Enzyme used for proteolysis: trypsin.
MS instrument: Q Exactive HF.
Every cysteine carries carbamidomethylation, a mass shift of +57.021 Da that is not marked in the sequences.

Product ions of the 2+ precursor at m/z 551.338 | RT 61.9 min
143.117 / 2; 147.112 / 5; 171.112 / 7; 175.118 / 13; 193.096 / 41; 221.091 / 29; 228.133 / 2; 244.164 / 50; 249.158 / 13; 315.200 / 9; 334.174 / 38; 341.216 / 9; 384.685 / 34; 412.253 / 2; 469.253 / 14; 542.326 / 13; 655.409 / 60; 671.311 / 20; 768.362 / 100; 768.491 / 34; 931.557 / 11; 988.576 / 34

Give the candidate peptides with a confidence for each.
LGYLLNLAPK, probability 99%

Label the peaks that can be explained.
y1+ at 147.112; y2+ at 244.164; y3+ at 315.200; y5+ at 542.326; y6+ at 655.409; y7+ at 768.491; y8+ at 931.557; y9+ at 988.576; b2+ at 171.112; b3+ at 334.174; a2+ at 143.117; internal GY-CO at 193.096; internal GY at 221.091; internal LN at 228.133; internal LLN at 341.216; internal LNLA at 412.253